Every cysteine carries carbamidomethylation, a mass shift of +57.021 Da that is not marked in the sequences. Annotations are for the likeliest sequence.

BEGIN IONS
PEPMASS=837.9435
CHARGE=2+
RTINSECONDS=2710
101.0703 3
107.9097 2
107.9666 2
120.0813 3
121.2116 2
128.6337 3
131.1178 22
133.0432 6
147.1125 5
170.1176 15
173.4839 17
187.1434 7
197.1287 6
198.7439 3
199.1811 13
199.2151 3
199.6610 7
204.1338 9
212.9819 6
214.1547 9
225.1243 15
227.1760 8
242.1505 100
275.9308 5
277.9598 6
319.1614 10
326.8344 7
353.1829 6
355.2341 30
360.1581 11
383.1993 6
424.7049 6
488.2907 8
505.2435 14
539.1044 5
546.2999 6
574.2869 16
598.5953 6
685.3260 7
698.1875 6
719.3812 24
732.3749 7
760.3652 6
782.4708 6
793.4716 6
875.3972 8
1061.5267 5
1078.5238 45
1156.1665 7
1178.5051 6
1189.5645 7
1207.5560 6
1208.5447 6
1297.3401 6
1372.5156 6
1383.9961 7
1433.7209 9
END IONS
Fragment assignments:
| m/z | ion |
|---|---|
| 147.1125 | y1 |
| 204.1338 | y2 |
| 319.1614 | y3 |
| 505.2435 | y4 |
| 719.3812 | y5 |
| 1078.5238 | y8 |
| 1207.5560 | y9 |
| 1433.7209 | y11 |
| 242.1505 | b2 |
| 355.2341 | b3 |
| 1189.5645 | y9-H2O |
| 225.1243 | b2-NH3 |
| 214.1547 | a2 |
| 199.1811 | LL-CO internal |
| 227.1760 | LL internal |
| 360.1581 | PFD internal |
| 574.2869 | PFDK(+86.04) internal |
| 760.3652 | PFDK(+86.04)W internal |
| 875.3972 | PFDK(+86.04)WD internal |
| 101.0703 | immonium Q |
| 120.0813 | immonium F |
Sequence: LQLLEPFDK(+86.04)WDGK - fairly confident, 90%
Elemental formula: C79H119N17O23
Error: +3.6 ppm
Cleavages seen: 9 of 12
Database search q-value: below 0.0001
Protein match: Aconitate hydratase, mitochondrial (Aco2, Q99KI0)
Protein positions: 565-577
Observed mass: 1673.872 Da
Order not fixed by the main ion series: L1-Q2, P6-D8

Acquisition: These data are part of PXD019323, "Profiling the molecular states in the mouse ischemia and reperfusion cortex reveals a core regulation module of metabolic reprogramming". The analysed material came from Mus musculus. Proteolytic enzyme: trypsin. Data were collected with HCD fragmentation on Q Exactive Plus.